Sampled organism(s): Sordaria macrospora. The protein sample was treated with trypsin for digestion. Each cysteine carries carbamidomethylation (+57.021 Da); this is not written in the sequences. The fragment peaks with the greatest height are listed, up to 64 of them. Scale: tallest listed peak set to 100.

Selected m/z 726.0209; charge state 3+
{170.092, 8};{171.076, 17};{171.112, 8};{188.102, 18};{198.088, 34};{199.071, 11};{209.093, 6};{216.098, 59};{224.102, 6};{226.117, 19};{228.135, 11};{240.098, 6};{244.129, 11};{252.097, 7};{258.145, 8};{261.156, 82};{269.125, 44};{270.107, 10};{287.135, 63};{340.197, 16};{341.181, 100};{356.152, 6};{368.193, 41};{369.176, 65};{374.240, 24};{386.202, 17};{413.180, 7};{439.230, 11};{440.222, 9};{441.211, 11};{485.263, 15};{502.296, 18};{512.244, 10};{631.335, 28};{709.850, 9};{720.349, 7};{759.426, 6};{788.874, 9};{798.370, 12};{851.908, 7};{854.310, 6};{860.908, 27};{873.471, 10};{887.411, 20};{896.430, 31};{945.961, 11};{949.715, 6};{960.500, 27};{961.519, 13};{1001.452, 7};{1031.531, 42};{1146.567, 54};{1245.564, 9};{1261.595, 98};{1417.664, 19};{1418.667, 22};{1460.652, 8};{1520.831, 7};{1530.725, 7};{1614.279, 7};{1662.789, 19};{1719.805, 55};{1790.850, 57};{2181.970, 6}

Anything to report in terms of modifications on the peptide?
None.

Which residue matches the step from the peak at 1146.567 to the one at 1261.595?
Taking the difference yields 115.028, in agreement with aspartate (D), residue mass 115.027.

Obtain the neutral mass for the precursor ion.
2175.041 Da, obtained as 3 × (m/z − 1.00728).

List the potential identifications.
QSAVAGSGTGVDDASNKEQINK - 99%

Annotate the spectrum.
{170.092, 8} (none);{171.076, 17} (none);{171.112, 8} (internal AV);{188.102, 18} (a2);{198.088, 34} (b2-H2O);{199.071, 11} (b2-NH3);{209.093, 6} (none);{216.098, 59} (b2);{224.102, 6} (none);{226.117, 19} (none);{228.135, 11} (internal IN);{240.098, 6} (none);{244.129, 11} (y2-NH3);{252.097, 7} (none);{258.145, 8} (internal KE);{261.156, 82} (y2);{269.125, 44} (b3-H2O);{270.107, 10} (b3-NH3);{287.135, 63} (b3);{340.197, 16} (none);{341.181, 100} (none);{356.152, 6} (none);{368.193, 41} (b4-H2O);{369.176, 65} (b4-NH3);{374.240, 24} (y3);{386.202, 17} (b4);{413.180, 7} (none);{439.230, 11} (b5-H2O);{440.222, 9} (b5-NH3);{441.211, 11} (none);{485.263, 15} (y4-NH3);{502.296, 18} (y4);{512.244, 10} (none);{631.335, 28} (y5);{709.850, 9} (none);{720.349, 7} (precursor-NH3 3+);{759.426, 6} (y6);{788.874, 9} (none);{798.370, 12} (b10-H2O);{851.908, 7} (y17-NH3 2+);{854.310, 6} (none);{860.908, 27} (none);{873.471, 10} (y7);{887.411, 20} (y18-NH3 2+);{896.430, 31} (none);{945.961, 11} (none);{949.715, 6} (none);{960.500, 27} (y8);{961.519, 13} (none);{1001.452, 7} (none);{1031.531, 42} (y9);{1146.567, 54} (y10);{1245.564, 9} (none);{1261.595, 98} (y11);{1417.664, 19} (y13);{1418.667, 22} (y13 isotope);{1460.652, 8} (none);{1520.831, 7} (none);{1530.725, 7} (none);{1614.279, 7} (none);{1662.789, 19} (y16);{1719.805, 55} (y17);{1790.850, 57} (y18);{2181.970, 6} (none)